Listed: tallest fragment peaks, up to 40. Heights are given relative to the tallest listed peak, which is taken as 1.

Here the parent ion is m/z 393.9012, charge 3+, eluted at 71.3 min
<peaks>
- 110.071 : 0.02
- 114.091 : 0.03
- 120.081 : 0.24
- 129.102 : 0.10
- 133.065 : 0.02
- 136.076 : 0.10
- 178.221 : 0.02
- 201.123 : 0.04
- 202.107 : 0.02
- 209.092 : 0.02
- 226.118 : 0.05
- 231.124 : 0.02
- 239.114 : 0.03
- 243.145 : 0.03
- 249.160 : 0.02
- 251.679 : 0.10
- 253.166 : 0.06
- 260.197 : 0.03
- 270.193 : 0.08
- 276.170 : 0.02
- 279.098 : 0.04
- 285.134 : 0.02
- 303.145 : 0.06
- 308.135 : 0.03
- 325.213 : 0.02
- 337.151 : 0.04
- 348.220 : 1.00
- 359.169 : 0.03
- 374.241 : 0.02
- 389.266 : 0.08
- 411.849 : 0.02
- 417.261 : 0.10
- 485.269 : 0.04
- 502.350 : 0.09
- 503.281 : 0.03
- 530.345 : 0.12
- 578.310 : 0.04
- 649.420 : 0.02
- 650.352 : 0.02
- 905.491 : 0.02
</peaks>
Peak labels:
260.197 → y2 +KL
374.241 → y3 +N
503.281 → y4 +E
650.352 → y5 +F
270.193 → b2 +LR
417.261 → b3 +F
530.345 → b4 +L
114.091 → y1-H2O
485.269 → y4-H2O
253.166 → b2-NH3
389.266 → a3
502.350 → a4
120.081 → imm(F)
Best hit: LRFLFENKL (prob. 99%)
Modifications: none | Formula: C57H90N14O13 | Precursor mass error: +0.5 ppm | Share of listed intensity explained: 33% | Bonds covered: 6 of 8 | From protein: Cell division cycle protein 16 homolog (CDC16, Q13042) | Organism: Homo sapiens | Precursor neutral mass: 1178.682 Da

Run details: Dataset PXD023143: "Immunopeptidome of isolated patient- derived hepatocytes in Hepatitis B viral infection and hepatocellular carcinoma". Origin (species): Homo sapiens. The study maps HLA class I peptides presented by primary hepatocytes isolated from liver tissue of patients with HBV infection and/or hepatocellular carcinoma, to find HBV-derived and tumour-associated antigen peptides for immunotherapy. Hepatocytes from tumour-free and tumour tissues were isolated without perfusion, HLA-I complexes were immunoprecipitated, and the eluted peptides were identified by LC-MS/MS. Recorded for this sample: extract: HLA-I bound peptides (immunoprecipitation). The analysis was done without digesting the sample with a protease. Instrument = Orbitrap Fusion Lumos; fragmentation = HCD.